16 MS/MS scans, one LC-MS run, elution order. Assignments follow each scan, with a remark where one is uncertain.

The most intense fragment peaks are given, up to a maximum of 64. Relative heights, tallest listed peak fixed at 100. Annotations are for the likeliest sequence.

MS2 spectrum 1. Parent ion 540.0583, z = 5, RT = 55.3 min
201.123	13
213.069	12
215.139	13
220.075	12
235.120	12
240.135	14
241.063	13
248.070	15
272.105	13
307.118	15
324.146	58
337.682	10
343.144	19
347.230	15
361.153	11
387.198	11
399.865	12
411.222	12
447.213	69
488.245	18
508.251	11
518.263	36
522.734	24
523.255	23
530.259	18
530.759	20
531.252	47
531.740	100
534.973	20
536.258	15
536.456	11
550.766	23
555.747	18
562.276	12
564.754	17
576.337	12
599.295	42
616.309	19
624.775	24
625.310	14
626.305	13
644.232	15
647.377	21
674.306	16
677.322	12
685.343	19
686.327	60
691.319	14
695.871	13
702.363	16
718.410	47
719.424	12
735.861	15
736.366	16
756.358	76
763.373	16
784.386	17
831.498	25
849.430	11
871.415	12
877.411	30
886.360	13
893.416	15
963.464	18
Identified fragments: -
Proposed peptide: not identified
Neutral mass: 2695.255 Da

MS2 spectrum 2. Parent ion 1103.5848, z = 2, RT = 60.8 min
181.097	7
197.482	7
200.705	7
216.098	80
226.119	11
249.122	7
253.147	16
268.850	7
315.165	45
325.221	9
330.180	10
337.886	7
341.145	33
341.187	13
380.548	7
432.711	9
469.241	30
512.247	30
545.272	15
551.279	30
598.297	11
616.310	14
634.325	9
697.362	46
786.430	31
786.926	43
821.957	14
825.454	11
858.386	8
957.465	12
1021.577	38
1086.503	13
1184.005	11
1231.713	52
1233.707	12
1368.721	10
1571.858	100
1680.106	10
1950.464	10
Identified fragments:
| m/z | ion |
|---|---|
| 341.19 | y3 +HGK |
| 697.36 | y7 |
| 825.45 | y8 +K |
| 1021.58 | y10 +PV |
| 1231.71 | y12 +PL |
| 1571.86 | y15 +PNE |
| 786.43 | y15^2 |
| 821.96 | y16^2 +A |
| 216.10 | b2 +SQ |
| 315.17 | b3 +V |
| 634.33 | b6 +FTA |
| 545.27 | b5-18 |
| 616.31 | b6-18 |
| 249.12 | int. FT |
| 325.22 | int. PVK |
| 341.15 | int. PNE |
| 551.28 | int. PNEPL |
| 786.93 | y15^2+i |
Proposed peptide: SQVFTAPNEPLPVKPSTAHGK as its M+1 isotope
Confidence in the match: 0.90
Modifications: none
Theoretical neutral mass: 2204.1590 Da
Bond coverage: 9 of 20
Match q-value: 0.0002
Neutral mass: 2205.155 Da (M+1 peak)

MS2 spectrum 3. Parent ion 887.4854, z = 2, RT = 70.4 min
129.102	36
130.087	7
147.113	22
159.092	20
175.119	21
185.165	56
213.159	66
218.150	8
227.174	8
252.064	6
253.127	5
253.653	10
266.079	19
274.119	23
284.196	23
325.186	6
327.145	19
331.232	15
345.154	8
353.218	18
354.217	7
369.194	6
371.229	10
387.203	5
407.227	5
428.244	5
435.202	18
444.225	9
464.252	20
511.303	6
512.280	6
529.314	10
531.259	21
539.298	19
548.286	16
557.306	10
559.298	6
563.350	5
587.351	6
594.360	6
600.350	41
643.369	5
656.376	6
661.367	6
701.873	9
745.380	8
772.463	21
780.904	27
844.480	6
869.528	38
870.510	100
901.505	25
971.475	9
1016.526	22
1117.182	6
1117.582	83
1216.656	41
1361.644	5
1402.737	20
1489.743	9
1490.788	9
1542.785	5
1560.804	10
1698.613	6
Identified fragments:
| m/z | ion |
|---|---|
| 147.11 | y1 +K |
| 218.15 | y2 +A |
| 331.23 | y3 +L |
| 587.35 | y5 +QQ |
| 772.46 | y7 +GK |
| 901.51 | y8 +E |
| 1016.53 | y9 +D |
| 1117.58 | y10 +T |
| 559.30 | y10^2 |
| 1216.66 | y11 +V |
| 1402.74 | y12 +W |
| 701.87 | y12^2 |
| 1489.74 | y13 +S |
| 745.38 | y13^2 |
| 1560.80 | y14 +A |
| 780.90 | y14^2 |
| 213.16 | b2 +IV |
| 284.20 | b3 +A |
| 371.23 | b4 +S |
| 557.31 | b5 +W |
| 656.38 | b6 +V |
| 129.10 | y1-18 |
| 130.09 | y1-17 |
| 1542.79 | y14-18 |
| 353.22 | b4-18 |
| 539.30 | b5-18 |
| 185.17 | a2 |
| 529.31 | a5 |
| 274.12 | int. SW |
| 327.15 | int. ASW-18 |
| 345.15 | int. ASW |
| 369.19 | int. WVT-18 |
| 387.20 | int. WVT |
| 444.23 | int. VASW |
| 159.09 | immonium W |
Proposed peptide: IVASWVTDEGKQQLAK as its M+1 isotope
Confidence in the match: 0.99
Modifications: none
Theoretical neutral mass: 1771.9468 Da
Bond coverage: 12 of 15
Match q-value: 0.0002
Neutral mass: 1772.956 Da (M+1 peak)

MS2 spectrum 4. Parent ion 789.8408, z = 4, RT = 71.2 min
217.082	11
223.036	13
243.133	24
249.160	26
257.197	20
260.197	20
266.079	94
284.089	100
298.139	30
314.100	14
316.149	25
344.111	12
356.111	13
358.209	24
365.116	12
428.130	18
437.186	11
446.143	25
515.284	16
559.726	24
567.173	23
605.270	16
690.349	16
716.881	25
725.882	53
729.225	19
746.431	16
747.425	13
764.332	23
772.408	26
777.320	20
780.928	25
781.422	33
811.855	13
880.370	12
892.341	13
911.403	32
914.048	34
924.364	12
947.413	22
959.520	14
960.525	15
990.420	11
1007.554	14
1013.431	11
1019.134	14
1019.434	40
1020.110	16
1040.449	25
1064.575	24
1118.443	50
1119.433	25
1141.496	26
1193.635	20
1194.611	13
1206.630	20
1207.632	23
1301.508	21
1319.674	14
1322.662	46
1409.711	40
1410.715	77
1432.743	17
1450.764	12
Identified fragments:
| m/z | ion |
|---|---|
| 358.21 | y4 |
| 605.27 | y6 +C[Carbamidomethyl]S |
| 777.32 | y8 +GD |
| 892.34 | y9 +D |
| 1118.44 | y11 +PE |
| 559.73 | y11^2 |
| 924.36 | y18^2 |
| 880.37 | y25^3 |
| 914.05 | y26^3 +T |
| 316.15 | b3 +VSE |
| 298.14 | b3-18 |
Proposed peptide: VSEVTFAHELGHGFGSEHDPEDGDC[Carbamidomethyl]SPGGK as its M+2 isotope
Confidence in the match: 0.90
Modifications: carbamidomethylation on C25
Theoretical neutral mass: 3153.3370 Da
Bond coverage: 9 of 29
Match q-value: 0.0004
Neutral mass: 3155.334 Da (M+2 peak)

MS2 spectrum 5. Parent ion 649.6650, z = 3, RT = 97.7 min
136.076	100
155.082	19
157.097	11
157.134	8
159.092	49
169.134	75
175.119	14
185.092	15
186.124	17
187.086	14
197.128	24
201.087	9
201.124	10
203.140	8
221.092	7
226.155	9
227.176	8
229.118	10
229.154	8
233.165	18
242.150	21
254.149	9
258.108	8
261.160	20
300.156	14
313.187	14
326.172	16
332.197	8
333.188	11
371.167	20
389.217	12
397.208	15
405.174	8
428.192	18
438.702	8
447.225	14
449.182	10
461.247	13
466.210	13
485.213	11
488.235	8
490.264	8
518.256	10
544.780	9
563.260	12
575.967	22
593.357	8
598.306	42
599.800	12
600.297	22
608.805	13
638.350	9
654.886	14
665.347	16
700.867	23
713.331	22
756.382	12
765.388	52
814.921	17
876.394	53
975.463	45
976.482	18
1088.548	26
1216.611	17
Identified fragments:
| m/z | ion |
|---|---|
| 175.12 | y1 +R |
| 333.19 | y3 +TG |
| 461.25 | y4 +Q |
| 598.31 | y5 +H |
| 713.33 | y6 +D |
| 876.39 | y7 +Y |
| 438.70 | y7^2 |
| 975.46 | y8 +V |
| 488.24 | y8^2 |
| 1088.55 | y9 +I |
| 544.78 | y9^2 |
| 1216.61 | y10 +Q |
| 608.81 | y10^2 |
| 665.35 | y11^2 +I |
| 700.87 | y12^2 +A |
| 765.39 | y13^2 +E |
| 814.92 | y14^2 +V |
| 575.97 | y15^3 +P |
| 221.09 | b2 +YG |
| 599.80 | y10-18^2 |
| 600.30 | y10-17^2 |
| 756.38 | y13-18^2 |
| 155.08 | int. GP |
| 169.13 | int. PV-28 |
| 197.13 | int. PV |
| 201.09 | int. EA |
| 201.12 | int. VE-28 |
| 229.12 | int. VE |
| 242.15 | int. IQ |
| 254.15 | int. GPV |
| 300.16 | int. VEA |
| 313.19 | int. AIQ |
| 326.17 | int. PVE |
| 397.21 | int. PVEA |
| 638.35 | int. PVEAIQ |
| 136.08 | immonium Y |
Proposed peptide: YGPVEAIQIVYDHQTGR as its M+1 isotope
Confidence in the match: 0.99
Modifications: none
Theoretical neutral mass: 1944.9694 Da
Bond coverage: 14 of 16
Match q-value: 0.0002
Neutral mass: 1945.973 Da (M+1 peak)

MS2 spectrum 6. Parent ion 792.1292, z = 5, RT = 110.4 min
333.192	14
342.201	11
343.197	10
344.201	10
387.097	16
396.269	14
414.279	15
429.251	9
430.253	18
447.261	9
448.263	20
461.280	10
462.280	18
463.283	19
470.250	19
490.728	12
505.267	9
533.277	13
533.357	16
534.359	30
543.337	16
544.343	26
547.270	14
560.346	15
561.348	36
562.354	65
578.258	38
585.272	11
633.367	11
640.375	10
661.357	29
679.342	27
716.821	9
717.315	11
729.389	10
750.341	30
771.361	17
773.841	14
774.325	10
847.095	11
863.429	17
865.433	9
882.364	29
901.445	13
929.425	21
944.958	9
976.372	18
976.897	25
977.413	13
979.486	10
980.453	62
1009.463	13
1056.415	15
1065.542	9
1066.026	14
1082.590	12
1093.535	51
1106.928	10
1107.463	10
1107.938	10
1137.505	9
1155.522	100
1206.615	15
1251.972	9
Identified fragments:
| m/z | ion |
|---|---|
| 333.19 | y2 +WK |
| 470.25 | y3 +H |
| 585.27 | y4 +D |
| 771.36 | y5 +W |
| 929.43 | y7 +SA |
| 1155.52 | y9 +PE |
| 578.26 | y9^2 |
| 716.82 | y12^2 +GGY |
| 773.84 | y13^2 +N |
| 882.36 | y15^2 +GC[Carbamidomethyl] |
| 1056.42 | y18^2 +C[Carbamidomethyl]GM |
| 1106.93 | y19^2 +T |
| 865.43 | b8 |
| 980.45 | b9 +D |
| 490.73 | b9^2 |
| 1093.54 | b10 +L |
| 547.27 | b10^2 |
| 1206.62 | b11 +L |
| 1137.51 | y9-18 |
| 1065.54 | a10 |
| 342.20 | int. DLL |
Proposed peptide: VMPHISAEDLLSC[Carbamidomethyl]C[Carbamidomethyl]ETC[Carbamidomethyl]GMGC[Carbamidomethyl]NGGYPESAWDHWK as its M+2 isotope
Confidence in the match: 0.90
Modifications: carbamidomethylation on C13, carbamidomethylation on C14, carbamidomethylation on C17 and carbamidomethylation on C21
Theoretical neutral mass: 3953.6034 Da
Bond coverage: 15 of 33
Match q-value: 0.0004
Neutral mass: 3955.610 Da (M+2 peak)

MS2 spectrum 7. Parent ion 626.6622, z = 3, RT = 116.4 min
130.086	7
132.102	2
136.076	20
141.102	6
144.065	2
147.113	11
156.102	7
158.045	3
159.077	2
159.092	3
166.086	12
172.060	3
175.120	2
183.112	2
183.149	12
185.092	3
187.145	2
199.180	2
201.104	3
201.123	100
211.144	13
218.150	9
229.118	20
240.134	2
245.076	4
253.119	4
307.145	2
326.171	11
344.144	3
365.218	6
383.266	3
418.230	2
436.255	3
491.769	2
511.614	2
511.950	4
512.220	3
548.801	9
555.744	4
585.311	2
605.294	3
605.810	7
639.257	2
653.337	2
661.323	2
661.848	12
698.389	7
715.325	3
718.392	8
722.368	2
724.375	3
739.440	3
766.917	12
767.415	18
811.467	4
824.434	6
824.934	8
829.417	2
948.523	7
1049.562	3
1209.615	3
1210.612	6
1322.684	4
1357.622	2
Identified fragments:
| m/z | ion |
|---|---|
| 147.11 | y1 +K |
| 218.15 | y2 +A |
| 365.22 | y3 +F |
| 183.11 | y3^2 |
| 436.26 | y4 +A |
| 698.39 | y6 +VY |
| 811.47 | y7 +I |
| 948.52 | y8 +H |
| 1209.62 | y10 +C[Carbamidomethyl]T |
| 1322.68 | y11 +L |
| 661.85 | y11^2 |
| 718.39 | y12^2 +L |
| 766.92 | y13^2 +P |
| 511.61 | y13^3 |
| 824.43 | y14^2 +D |
| 229.12 | b2 +DI |
| 344.14 | b3 +D |
| 130.09 | y1-17 |
| 653.34 | y11-17^2 |
| 201.12 | a2 |
| 183.15 | int. PL-28 |
| 211.14 | int. PL |
| 326.17 | int. IDP |
| 722.37 | int. PLLC[Carbamidomethyl]TH |
| 136.08 | immonium Y |
| 511.95 | y13^3+i |
| 767.42 | y13^2+i |
| 824.93 | y14^2+i |
| 1210.61 | y10+i |
Proposed peptide: DIDPLLC[Carbamidomethyl]THIVYAFAK as its M+2 isotope
Confidence in the match: 0.99
Modifications: carbamidomethylation on C7
Theoretical neutral mass: 1874.9601 Da
Bond coverage: 12 of 15
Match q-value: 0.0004
Neutral mass: 1876.965 Da (M+2 peak)

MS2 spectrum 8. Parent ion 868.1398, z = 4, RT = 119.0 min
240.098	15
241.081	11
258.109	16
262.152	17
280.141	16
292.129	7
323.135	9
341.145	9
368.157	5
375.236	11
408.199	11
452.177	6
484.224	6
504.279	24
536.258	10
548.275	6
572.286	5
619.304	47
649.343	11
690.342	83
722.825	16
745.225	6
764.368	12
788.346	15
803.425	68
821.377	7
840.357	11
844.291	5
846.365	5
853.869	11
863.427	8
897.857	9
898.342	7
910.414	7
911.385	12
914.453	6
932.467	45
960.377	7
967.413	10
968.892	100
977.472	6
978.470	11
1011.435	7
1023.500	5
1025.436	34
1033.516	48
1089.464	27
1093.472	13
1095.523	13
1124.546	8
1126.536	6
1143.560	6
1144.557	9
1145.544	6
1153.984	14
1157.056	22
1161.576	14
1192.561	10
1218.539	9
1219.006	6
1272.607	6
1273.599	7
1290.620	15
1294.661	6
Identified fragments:
| m/z | ion |
|---|---|
| 262.15 | y2 +SR |
| 375.24 | y3 +I |
| 504.28 | y4 +E |
| 619.30 | y5 +D |
| 690.34 | y6 +A |
| 803.43 | y7 +L |
| 932.47 | y8 +E |
| 1033.52 | y9 +T |
| 1161.58 | y10 +Q |
| 1290.62 | y11 +E |
| 280.14 | b3 +AAH |
| 408.20 | b4 +Q |
| 536.26 | b5 +Q |
| 649.34 | b6 +L |
| 764.37 | b7 +D |
| 978.47 | b9 +VD |
| 1192.56 | b11 +DV |
| 722.83 | b13^2 +HD |
| 788.35 | b14^2 +M |
| 853.87 | b15^2 +M |
| 911.39 | b16^2 +D |
| 968.89 | b17^2 +D |
| 1025.44 | b18^2 +I |
| 1089.46 | b19^2 +Q |
| 1153.98 | b20^2 +E |
| 914.45 | y8-18 |
| 1143.56 | y10-18 |
| 1144.56 | y10-17 |
| 572.29 | y10-18^2 |
| 1272.61 | y11-18 |
| 1273.60 | y11-17 |
| 960.38 | b17-17^2 |
| 240.10 | int. QE-18 |
| 258.11 | int. QE |
Proposed peptide: AAHQQLDVDDVHDMMDDIQEQTELADEISR as its M+2 isotope
Confidence in the match: 0.99
Modifications: none
Theoretical neutral mass: 3466.5253 Da
Bond coverage: 23 of 29
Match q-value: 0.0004
Neutral mass: 3468.530 Da (M+2 peak)

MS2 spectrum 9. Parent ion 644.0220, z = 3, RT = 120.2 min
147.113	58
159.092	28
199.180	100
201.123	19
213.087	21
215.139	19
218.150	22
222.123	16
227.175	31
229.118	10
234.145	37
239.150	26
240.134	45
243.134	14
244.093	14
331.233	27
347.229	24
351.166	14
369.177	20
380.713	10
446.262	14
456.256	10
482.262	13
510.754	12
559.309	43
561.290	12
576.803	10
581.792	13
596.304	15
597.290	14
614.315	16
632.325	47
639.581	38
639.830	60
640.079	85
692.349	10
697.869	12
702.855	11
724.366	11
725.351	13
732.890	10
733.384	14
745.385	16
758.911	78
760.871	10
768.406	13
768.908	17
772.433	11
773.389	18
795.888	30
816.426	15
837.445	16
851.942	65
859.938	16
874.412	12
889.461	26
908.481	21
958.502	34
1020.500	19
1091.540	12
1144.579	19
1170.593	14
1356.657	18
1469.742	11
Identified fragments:
| m/z | ion |
|---|---|
| 147.11 | y1 +K |
| 234.15 | y2 +S |
| 347.23 | y3 +I |
| 559.31 | y5 +PD |
| 745.39 | y6 +W |
| 758.91 | y12^2 |
| 816.43 | y13^2 +D |
| 851.94 | y14^2 +A |
| 908.48 | y15^2 +L |
| 227.18 | b2 +LL |
| 199.18 | a2 |
| 456.26 | int. ADLR |
| 159.09 | immonium W |
Proposed peptide: LLADLRPYIEWPDISK as its M+1 isotope
Confidence in the match: 0.99
Modifications: none
Theoretical neutral mass: 1928.0407 Da
Bond coverage: 9 of 15
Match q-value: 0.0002
Neutral mass: 1929.044 Da (M+1 peak)

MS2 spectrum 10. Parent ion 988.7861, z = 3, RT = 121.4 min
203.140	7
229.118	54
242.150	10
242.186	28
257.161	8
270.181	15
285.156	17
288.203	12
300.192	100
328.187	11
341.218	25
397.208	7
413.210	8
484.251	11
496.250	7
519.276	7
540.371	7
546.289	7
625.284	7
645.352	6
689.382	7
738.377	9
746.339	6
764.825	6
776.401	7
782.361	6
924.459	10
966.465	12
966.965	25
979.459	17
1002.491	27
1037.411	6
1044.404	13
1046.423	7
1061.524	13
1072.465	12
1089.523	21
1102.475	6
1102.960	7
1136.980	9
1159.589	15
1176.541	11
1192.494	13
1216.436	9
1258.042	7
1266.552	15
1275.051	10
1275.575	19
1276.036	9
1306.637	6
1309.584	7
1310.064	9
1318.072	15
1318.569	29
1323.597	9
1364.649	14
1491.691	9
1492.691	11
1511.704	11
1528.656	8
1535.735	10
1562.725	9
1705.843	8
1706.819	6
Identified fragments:
| m/z | ion |
|---|---|
| 288.20 | y2 +IR |
| 546.29 | y4 +EE |
| 645.35 | y5 +V |
| 776.40 | y6 +M |
| 1002.49 | y8 +PE |
| 1089.52 | y9 +S |
| 1364.65 | y11 +FQ |
| 1511.70 | y12 +F |
| 1072.47 | y17^2 |
| 1136.98 | y18^2 +E |
| 1318.07 | y21^2 +SFQ |
| 229.12 | b2 +DL |
| 328.19 | b3 +V |
| 1192.49 | y19-17^2 |
| 397.21 | b4-18 |
| 300.19 | a3 |
| 1318.57 | y21^2+i |
Proposed peptide: DLVSFQEGYC[Carbamidomethyl]DHFFQSPEMVEEIR as its M+2 isotope
Confidence in the match: 0.85
Modifications: carbamidomethylation on C10
Theoretical neutral mass: 2961.2949 Da
Bond coverage: 12 of 23
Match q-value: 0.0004
Neutral mass: 2963.336 Da (M+2 peak)

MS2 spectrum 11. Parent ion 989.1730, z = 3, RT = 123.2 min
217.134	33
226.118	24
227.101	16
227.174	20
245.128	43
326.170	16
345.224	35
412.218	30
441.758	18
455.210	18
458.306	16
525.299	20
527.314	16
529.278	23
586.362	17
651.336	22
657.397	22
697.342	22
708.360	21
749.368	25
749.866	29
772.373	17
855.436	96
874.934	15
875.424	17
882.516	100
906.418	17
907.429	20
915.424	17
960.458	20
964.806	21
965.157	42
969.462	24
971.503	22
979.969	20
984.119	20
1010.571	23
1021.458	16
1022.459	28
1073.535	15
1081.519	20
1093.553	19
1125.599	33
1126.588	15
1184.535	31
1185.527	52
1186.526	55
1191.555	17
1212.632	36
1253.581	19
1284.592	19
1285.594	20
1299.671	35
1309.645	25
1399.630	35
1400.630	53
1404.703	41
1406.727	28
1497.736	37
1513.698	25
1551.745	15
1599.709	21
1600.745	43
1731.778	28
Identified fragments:
| m/z | ion |
|---|---|
| 345.22 | y3 +AVR |
| 458.31 | y4 +I |
| 586.36 | y5 +Q |
| 657.40 | y6 +A |
| 882.52 | y8 +PQ |
| 441.76 | y8^2 |
| 1010.57 | y9 +Q |
| 1125.60 | y10 +D |
| 1212.63 | y11 +S |
| 1299.67 | y12 +S |
| 651.34 | b6 |
| 708.36 | b7 +G |
| 855.44 | b8 +F |
| 1081.52 | b10 +PE |
| 1309.65 | b12 +VE |
| 1551.75 | b14 +LE |
| 1404.70 | b13-18 |
| 326.17 | int. PEV |
| 455.21 | int. PEVE |
| 697.34 | int. PEVELE |
Proposed peptide: HDVSVLGFPEVELELSSDQPQAQIAVR as its M+2 isotope
Confidence in the match: 0.99
Modifications: none
Theoretical neutral mass: 2962.5036 Da
Bond coverage: 15 of 26
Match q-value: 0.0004
Neutral mass: 2964.497 Da (M+2 peak)

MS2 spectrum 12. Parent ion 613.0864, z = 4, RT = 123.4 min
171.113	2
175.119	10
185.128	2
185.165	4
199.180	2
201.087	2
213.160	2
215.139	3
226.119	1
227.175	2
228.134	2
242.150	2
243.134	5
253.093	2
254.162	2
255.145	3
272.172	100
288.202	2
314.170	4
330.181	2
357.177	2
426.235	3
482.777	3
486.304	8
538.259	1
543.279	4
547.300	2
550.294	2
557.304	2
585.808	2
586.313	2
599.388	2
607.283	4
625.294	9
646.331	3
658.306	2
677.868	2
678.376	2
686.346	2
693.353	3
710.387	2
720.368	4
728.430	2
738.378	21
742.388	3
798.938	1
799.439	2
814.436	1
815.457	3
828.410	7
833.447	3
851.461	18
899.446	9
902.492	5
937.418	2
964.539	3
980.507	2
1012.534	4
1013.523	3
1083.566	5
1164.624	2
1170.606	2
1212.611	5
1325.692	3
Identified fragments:
| m/z | ion |
|---|---|
| 175.12 | y1 +R |
| 272.17 | y2 +P |
| 557.30 | y5 +GLD |
| 686.35 | y6 +E |
| 814.44 | y7 +K |
| 550.29 | y10^2 +GLD |
| 1170.61 | y11 +A |
| 585.81 | y11^2 |
| 677.87 | y13^2 +AI |
| 742.39 | y14^2 +E |
| 798.94 | y15^2 +L |
| 625.29 | b6 |
| 738.38 | b7 +L |
| 851.46 | b8 +L |
| 426.24 | b8^2 |
| 964.54 | b9 +L |
| 482.78 | b9^2 |
| 547.30 | b10^2 +E |
| 1164.62 | b11 +A |
| 254.16 | y2-18 |
| 255.15 | y2-17 |
| 607.28 | b6-18 |
| 720.37 | b7-18 |
| 833.45 | b8-18 |
| 710.39 | a7 |
| 171.11 | int. GL |
| 185.13 | int. AL |
| 199.18 | int. LL-28 |
| 201.09 | int. EA |
| 215.14 | int. LE-28 |
| 227.18 | int. LL |
| 242.15 | int. IAG |
| 243.13 | int. LE |
| 253.09 | int. HD |
| 314.17 | int. LEA |
| 357.18 | int. AGLD |
| 586.31 | y11^2+i |
| 678.38 | y13^2+i |
| 799.44 | y15^2+i |
Proposed peptide: TVHDTALLLEAIAGLDKEGLDPR as its M+2 isotope
Confidence in the match: 0.99
Modifications: none
Theoretical neutral mass: 2446.3068 Da
Bond coverage: 13 of 22
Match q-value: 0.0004
Neutral mass: 2448.316 Da (M+2 peak)

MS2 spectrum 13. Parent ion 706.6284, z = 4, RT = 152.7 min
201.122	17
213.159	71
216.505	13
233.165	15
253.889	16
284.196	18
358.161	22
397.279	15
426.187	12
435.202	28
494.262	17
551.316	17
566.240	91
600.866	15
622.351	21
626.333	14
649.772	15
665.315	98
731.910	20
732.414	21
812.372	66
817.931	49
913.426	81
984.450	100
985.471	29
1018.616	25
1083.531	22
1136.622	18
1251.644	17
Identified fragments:
| m/z | ion |
|---|---|
| 435.20 | y3 +C[Carbamidomethyl]QK |
| 566.24 | y4 +M |
| 665.32 | y5 +V |
| 812.37 | y6 +F |
| 913.43 | y7 +T |
| 1083.53 | y9 +VA |
| 213.16 | b2 +VL |
| 284.20 | b3 +A |
| 397.28 | b4 +L |
| 1018.62 | b10 |
| 731.91 | b14^2 |
| 600.87 | b12-18^2 |
| 201.12 | int. SL |
| 358.16 | int. LED |
| 494.26 | int. PDPLA |
| 732.41 | b14^2+i |
Proposed peptide: VLALKPDPLASLEDIYVATFVMC[Carbamidomethyl]QK as its M+2 isotope
Confidence in the match: 0.99
Modifications: carbamidomethylation on C23
Theoretical neutral mass: 2820.4806 Da
Bond coverage: 11 of 24
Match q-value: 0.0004
Neutral mass: 2822.484 Da (M+2 peak)

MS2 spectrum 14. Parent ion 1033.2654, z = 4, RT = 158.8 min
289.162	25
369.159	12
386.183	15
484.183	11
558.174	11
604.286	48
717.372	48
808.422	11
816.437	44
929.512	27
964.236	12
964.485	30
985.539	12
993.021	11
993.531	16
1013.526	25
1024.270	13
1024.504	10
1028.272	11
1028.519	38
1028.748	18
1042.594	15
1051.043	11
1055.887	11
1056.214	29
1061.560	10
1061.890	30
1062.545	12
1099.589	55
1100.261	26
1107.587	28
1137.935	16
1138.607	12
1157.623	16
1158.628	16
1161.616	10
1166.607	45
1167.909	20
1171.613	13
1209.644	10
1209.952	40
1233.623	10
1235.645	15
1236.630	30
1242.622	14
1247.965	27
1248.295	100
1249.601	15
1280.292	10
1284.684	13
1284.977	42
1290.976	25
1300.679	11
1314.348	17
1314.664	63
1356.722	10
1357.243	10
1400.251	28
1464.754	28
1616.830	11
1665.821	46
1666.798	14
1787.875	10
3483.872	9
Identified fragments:
| m/z | ion |
|---|---|
| 289.16 | y2 +NR |
| 604.29 | y4 +WE |
| 717.37 | y5 +L |
| 816.44 | y6 +V |
| 929.51 | y7 +L |
| 1042.59 | y8 +L |
| 1157.62 | y9 +D |
| 993.53 | y16^2 |
| 1051.04 | y17^2 +D |
| 1107.59 | y18^2 +L |
| 1171.61 | y19^2 +Q |
| 1356.72 | y22^2 +LKE |
| 1400.25 | y23^2 +S |
| 1061.89 | y26^3 +QQQ |
| 1099.59 | y27^3 +L |
| 1137.94 | y28^3 +D |
| 1209.95 | y30^3 +ES |
| 1248.30 | y31^3 +D |
| 1290.98 | y32^3 +Q |
| 1314.66 | y33^3 +A |
| 386.18 | b3 +WAQ |
| 369.16 | b3-17 |
| 484.18 | b4-17 |
| 1028.27 | precursor-18^4 |
| 1028.52 | precursor-17^4 |
| 1158.63 | y9+i |
Proposed peptide: WAQDESDLQQQSLKEQLDQLQ[Deamidated]SGWKDLLVLWENR as its M+2 isotope
Confidence in the match: 0.50
Not ruled out: WAQDESDLQQQSLKEQLDQ[Deamidated]LQSGWKDLLVLWENR as its M+2 isotope - 0.40
Neutral mass: 4129.032 Da (M+2 peak)

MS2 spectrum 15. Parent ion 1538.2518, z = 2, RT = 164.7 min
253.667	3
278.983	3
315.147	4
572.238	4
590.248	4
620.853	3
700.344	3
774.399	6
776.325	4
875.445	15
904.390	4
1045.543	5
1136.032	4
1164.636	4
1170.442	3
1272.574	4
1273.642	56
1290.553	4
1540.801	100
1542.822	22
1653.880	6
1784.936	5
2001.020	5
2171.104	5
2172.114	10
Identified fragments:
| m/z | ion |
|---|---|
| 774.40 | y7 |
| 875.45 | y8 +T |
| 1045.54 | y10 +GI |
| 1273.64 | y12 +PM |
| 1540.80 | y15 +PGL |
| 1653.88 | y16 +L |
| 1784.94 | y17 +M |
| 2001.02 | y19 +TD |
| 2171.10 | y21 +GL |
| 590.25 | b5 |
| 776.33 | b6 +W |
| 904.39 | b7 +Q |
| 1290.55 | b11 |
| 572.24 | b5-18 |
| 315.15 | int. WQ |
| 2172.11 | y21+i |
Proposed peptide: MEDTLWQGLTDMLPGLPMGITAENLAEK as its M+1 isotope
Confidence in the match: 0.90
Modifications: none
Theoretical neutral mass: 3073.4810 Da
Bond coverage: 11 of 27
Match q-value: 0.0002
Neutral mass: 3074.489 Da (M+1 peak)

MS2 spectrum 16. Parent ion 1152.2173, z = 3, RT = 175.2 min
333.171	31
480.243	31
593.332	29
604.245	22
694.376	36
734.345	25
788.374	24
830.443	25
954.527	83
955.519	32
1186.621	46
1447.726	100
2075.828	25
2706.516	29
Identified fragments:
| m/z | ion |
|---|---|
| 333.17 | y3 +GEK |
| 480.24 | y4 +F |
| 593.33 | y5 +L |
| 694.38 | y6 +T |
| 954.53 | y8 +FL |
| 1186.62 | y10 +TM |
| 1447.73 | y12 +NF |
| 734.35 | b6 |
Proposed peptide: LVNDEYVEDM[Oxidation]LNEASGPINFTMFLTLFGEK as its M+2 isotope
Confidence in the match: 0.75
Not ruled out: LVNDEYVEDMLNEASGP[Oxidation]INFTMFLTLFGEK as its M+2 isotope - 0.10
Neutral mass: 3453.630 Da (M+2 peak)

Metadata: Sample: Nematostella vectensis. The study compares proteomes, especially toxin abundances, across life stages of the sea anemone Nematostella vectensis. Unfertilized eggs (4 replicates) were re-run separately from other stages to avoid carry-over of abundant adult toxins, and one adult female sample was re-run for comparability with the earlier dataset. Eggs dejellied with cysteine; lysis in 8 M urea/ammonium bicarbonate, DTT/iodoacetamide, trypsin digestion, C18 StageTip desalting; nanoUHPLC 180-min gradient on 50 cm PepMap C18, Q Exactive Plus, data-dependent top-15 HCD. The digest was prepared with trypsin. Fragmentation type: HCD.